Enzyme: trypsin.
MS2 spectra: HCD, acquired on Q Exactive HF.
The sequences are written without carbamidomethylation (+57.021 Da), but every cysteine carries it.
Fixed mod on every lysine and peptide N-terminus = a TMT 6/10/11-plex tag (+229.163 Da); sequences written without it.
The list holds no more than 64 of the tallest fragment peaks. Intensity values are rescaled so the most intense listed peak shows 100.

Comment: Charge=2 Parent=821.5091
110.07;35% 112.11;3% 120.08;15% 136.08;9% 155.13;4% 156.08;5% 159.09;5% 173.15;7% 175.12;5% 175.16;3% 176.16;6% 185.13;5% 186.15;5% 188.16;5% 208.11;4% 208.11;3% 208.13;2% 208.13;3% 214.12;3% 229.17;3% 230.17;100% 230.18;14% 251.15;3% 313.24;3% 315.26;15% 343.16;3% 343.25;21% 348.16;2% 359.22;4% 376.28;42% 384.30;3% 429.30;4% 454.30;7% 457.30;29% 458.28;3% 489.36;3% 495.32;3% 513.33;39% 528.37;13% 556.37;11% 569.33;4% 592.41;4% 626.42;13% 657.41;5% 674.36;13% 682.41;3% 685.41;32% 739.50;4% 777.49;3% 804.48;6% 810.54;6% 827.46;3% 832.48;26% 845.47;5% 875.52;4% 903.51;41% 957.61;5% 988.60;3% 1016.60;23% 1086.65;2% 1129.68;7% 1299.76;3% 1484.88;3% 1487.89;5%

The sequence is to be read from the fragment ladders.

Precursor: m/z 821.5091; charge: 2+; neutral mass: 1641.004 Da.

The y-ion series, read from the C-terminus, with a start of 19.018 (water plus a proton):
y1 376.28: +357.26 = K(+229.16)
y2 513.33: +137.05 = H
y3 626.42: +113.09 = L/I
y4 739.50: +113.08 = L/I
y5 810.54: +71.04 = A
y6 957.61: +147.07 = F
y7 1086.65: +129.04 = E
y9 1299.76: +213.11 = possibly G + R, or N + V (order not shown)
Interval from the last y ion to the full peptide (MH+): 342.25 = L/I with the terminal +229.16

Stepping through the b ions from the N-terminus, beginning from a proton (1.007):
b1 343.25: +342.24 = L/I with the terminal +229.16
b2 457.30: +114.05 = N
b3 556.37: +99.07 = V
b4 685.41: +129.04 = E
b5 832.48: +147.07 = F
b6 903.51: +71.03 = A
b7 1016.60: +113.09 = L/I
b8 1129.68: +113.08 = L/I
From: last b ion; to: whole peptide (MH+ - H2O); difference: 494.32 = possibly H + K(+229.16) (order not shown)

matched_peptide = LNVEFALIHK; calculated_mass = 1641.002 Da. Note that the steps do not separate L from I.

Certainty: very high, 99%
Identified fragments: imm. H (110.07) | imm. F (120.08) | int AL (185.13) | int NV (214.12) | cleaved tag (230.17) | int IH (251.15) | a(1) (315.26) | int NVE (343.16) | b(1) (343.25) | int EFA (348.16) | y(1) (376.28) | a(2) (429.30) | b(2) (457.30) | y(2)-H2O (495.32) | y(2) (513.33) | a(3) (528.37) | b(3) (556.37) | y(3) (626.42) | a(4) (657.41) | b(4) (685.41) | y(4) (739.50) | a(5) (804.48) | y(5) (810.54) | b(5) (832.48) | a(6) (875.52) | b(6) (903.51) | y(6) (957.61) | a(7) (988.60) | b(7) (1016.60) | y(7) (1086.65) | b(8) (1129.68) | y(9) (1299.76)